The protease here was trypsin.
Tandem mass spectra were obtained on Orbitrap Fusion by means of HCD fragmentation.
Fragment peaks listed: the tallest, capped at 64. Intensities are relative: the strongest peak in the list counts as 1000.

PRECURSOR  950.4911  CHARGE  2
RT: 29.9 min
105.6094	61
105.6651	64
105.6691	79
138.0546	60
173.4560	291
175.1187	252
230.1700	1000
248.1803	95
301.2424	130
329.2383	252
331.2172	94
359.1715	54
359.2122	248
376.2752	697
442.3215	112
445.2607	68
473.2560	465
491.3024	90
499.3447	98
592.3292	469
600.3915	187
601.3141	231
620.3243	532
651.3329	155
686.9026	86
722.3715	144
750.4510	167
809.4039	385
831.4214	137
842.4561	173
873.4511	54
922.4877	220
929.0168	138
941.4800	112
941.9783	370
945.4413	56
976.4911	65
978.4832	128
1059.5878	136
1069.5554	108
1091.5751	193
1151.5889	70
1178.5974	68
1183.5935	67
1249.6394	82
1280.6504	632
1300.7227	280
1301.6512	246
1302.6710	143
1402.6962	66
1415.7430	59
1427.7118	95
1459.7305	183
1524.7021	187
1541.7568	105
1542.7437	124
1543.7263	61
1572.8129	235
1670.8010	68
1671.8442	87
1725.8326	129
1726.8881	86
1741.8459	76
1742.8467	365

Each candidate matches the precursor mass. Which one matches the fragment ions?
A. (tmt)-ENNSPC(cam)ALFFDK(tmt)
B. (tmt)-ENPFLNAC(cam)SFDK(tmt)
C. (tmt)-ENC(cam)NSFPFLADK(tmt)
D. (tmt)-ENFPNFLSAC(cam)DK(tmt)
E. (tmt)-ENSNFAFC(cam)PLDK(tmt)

Chosen: D ((tmt)-ENFPNFLSAC(cam)DK(tmt)). Matched b and y ions: 7 for A, 8 for B, 7 for C, 20 for D and 7 for E.

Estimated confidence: confident
Peak labels:
376.2752 → y1+
491.3024 → y2+
651.3329 → y3+
722.3715 → y4+
809.4039 → y5+
922.4877 → y6+
1069.5554 → y7+
1183.5935 → y8+
1280.6504 → y9+
1427.7118 → y10+
1541.7568 → y11+
359.2122 → b1+
473.2560 → b2+
620.3243 → b3+
831.4214 → b5+
978.4832 → b6+
1091.5751 → b7+
1178.5974 → b8+
1249.6394 → b9+
1524.7021 → b11+
331.2172 → a1+
445.2607 → a2+
592.3292 → a3+
941.4800 → precursor-H2O++
941.9783 → precursor-NH3++
359.1715 → int. NFP
230.1700 → intact tag
Likely interfering peptide: (tmt)-VLGTPVETIELTEDR, charge 2, m/z 951.03; its peaks: y1+ 175.1187, b2+ 442.3215, b3+ 499.3447, b4+ 600.3915, y8+ 976.4911, y11+ 1301.6512, y12+ 1402.6962, y13+ 1459.7305, y14+ 1572.8129